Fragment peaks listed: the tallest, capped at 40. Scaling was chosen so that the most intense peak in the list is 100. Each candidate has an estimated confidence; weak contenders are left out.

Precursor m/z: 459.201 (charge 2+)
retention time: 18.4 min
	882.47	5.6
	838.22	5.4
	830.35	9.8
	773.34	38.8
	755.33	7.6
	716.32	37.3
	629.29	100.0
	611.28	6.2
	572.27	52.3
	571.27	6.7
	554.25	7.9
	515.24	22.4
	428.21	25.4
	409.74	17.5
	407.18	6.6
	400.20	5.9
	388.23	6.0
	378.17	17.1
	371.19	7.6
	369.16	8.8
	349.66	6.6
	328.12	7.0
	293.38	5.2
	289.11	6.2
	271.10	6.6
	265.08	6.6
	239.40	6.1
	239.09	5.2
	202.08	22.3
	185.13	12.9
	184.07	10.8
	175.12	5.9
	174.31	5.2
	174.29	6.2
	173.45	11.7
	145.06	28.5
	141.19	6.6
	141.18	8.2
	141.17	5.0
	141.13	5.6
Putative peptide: SGGSGGSGGER(+10.01)
Est. probability: 99%
PTMs: a heavy SILAC label on R11
Monoisotopic mass: 916.3874 Da
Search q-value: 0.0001
Protein match: U4/U6.U5 tri-snRNP-associated protein 1 (SART1, O43290)
Position in protein: 42-52
Neutral mass: 916.387 Da
Residues whose order the peaks leave open: G9-E10
What each peak is:
- y7, 629.29
- y6, 572.27
- y9, 773.34
- y8, 716.32
- b2, 145.06
- y4, 428.21
- y5, 515.24
- b3, 202.08
- y9-H2O 2+, 378.17
- y1, 185.13
- b3-H2O, 184.07
- y10, 830.35
- y6-H2O, 554.25
- y9-H2O, 755.33
- y3, 371.19
- b5-H2O, 328.12
- b4-H2O, 271.10
- y8-H2O 2+, 349.66
- y7-H2O, 611.28
- b4, 289.11

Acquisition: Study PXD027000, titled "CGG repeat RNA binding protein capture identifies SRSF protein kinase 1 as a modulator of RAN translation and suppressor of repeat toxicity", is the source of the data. Sample source (organism): Homo sapiens. Experimental condition: strain: HEK293T; material: cells; extract: FLAG pull-down of PP7-tagged RNA. Proteolytic enzyme: trypsin. The fragmentation method was HCD, and the measurements were made on Orbitrap Fusion.